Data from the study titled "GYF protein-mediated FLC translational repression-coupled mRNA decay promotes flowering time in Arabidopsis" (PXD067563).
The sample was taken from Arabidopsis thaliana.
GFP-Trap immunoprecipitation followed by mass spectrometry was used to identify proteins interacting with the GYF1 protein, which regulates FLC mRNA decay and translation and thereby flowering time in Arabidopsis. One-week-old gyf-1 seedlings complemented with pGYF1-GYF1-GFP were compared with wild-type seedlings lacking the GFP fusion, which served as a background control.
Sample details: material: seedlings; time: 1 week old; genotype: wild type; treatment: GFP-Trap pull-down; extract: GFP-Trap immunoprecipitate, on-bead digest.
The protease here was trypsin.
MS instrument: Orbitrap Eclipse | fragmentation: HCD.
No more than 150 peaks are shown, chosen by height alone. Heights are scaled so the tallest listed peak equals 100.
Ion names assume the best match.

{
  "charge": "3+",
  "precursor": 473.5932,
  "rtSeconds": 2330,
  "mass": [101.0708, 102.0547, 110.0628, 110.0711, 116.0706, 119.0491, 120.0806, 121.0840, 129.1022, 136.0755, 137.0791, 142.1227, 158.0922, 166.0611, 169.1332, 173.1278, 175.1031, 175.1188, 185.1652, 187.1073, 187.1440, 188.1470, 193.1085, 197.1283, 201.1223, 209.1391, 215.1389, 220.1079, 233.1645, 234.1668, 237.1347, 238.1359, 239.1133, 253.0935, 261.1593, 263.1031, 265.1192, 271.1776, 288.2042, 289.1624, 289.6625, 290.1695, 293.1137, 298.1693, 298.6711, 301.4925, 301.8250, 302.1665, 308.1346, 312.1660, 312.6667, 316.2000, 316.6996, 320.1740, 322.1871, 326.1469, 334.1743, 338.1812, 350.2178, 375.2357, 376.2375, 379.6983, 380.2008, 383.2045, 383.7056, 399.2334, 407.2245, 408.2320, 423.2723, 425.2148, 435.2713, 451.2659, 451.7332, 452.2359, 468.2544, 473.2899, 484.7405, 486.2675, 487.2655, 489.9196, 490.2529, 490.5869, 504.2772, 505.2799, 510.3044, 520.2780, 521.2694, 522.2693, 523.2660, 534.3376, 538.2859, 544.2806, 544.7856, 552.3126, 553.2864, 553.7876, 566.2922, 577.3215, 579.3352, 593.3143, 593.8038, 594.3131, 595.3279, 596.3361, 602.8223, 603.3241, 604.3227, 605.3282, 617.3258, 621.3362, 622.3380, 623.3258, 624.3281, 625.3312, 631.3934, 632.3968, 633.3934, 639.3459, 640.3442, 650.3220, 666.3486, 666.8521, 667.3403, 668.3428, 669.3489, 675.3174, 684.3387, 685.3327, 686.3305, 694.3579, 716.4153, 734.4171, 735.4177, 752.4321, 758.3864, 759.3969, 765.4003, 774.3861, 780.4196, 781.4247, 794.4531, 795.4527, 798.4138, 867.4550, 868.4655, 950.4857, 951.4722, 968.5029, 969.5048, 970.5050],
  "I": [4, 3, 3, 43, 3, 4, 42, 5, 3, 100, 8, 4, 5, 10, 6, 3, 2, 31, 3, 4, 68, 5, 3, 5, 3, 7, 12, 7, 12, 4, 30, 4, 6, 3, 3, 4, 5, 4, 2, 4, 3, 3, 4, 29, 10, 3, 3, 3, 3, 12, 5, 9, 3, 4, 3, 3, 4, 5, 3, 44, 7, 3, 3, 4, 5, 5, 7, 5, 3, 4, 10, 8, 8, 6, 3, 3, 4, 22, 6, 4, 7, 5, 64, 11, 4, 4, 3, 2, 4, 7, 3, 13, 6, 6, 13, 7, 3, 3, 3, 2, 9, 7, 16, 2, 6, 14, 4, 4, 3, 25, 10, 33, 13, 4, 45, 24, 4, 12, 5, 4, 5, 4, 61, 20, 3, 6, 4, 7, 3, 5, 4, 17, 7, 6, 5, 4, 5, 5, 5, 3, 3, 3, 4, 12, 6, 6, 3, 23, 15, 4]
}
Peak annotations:
- 175.1188: y(1)
- 288.2042: y(2)
- 375.2357: y(3)
- 504.2772: y(4)
- 667.3403: y(5)
- 334.1743: y(5)^2+
- 780.4196: y(6)
- 867.4550: y(7)
- 968.5029: y(8)
- 553.2864: y(9)^2+
- 602.8223: y(10)^2+
- 215.1389: b(2)
- 451.2659: b(4)
- 552.3126: b(5)
- 639.3459: b(6)
- 320.1740: b(6)^2+
- 752.4321: b(7)
- 566.2922: b(10)^2+
- 158.0922: y(1)-NH3
- 271.1776: y(2)-NH3
- 486.2675: y(4)-H2O
- 950.4857: y(8)-H2O
- 951.4722: y(8)-NH3
- 544.2806: y(9)-H2O^2+
- 197.1283: b(2)-H2O
- 621.3362: b(6)-H2O
- 734.4171: b(7)-H2O
- 187.1440: a(2)
- 423.2723: a(4)
- 173.1278: SI-CO internal
- 201.1223: SI internal
- 209.1391: VH-CO internal
- 237.1347: VH internal
- 239.1133: HT internal
- 265.1192: YE-CO internal
- 293.1137: YE internal
- 308.1346: HTS-H2O internal
- 326.1469: HTS internal
- 338.1812: VHT internal
- 350.2178: IVH internal
- 425.2148: VHTS internal
- 102.0547: immonium E
- 110.0711: immonium H
- 136.0755: immonium Y
- 137.0791: immonium Y M+1
- 188.1470: a(2) M+1
- 238.1359: VH internal M+1
- 376.2375: y(3) M+1
- 505.2799: y(4) M+1
- 544.7856: y(9)-H2O^2+ M+1
- 553.7876: y(9)^2+ M+1
- 622.3380: b(6)-H2O M+1
- 640.3442: b(6) M+1
- 668.3428: y(5) M+1
- 669.3489: y(5) M+2
- 735.4177: b(7)-H2O M+1
- 781.4247: y(6) M+1
- 868.4655: y(7) M+1
- 969.5048: y(8) M+1
- 970.5050: y(8) M+2
Potential peptides:
1. TIVHTSIYESLR	99%
Molecular formula: C63H103N17O20; Calculated mass: 1417.7565 Da; Mass error: +0.9 ppm; Matched intensity: 58%; Backbone bonds with an ion: 10 of 11; Order not fixed by the main ion series: T1-I2
Likely also present: RLESHYPVLFR/3 at m/z 472.93, with y(2) 322.1871, b(3) 399.2334, y(3) 435.2713, y(4) 534.3376, b(5) 623.3258, y(5) 631.3934, y(6) 794.4531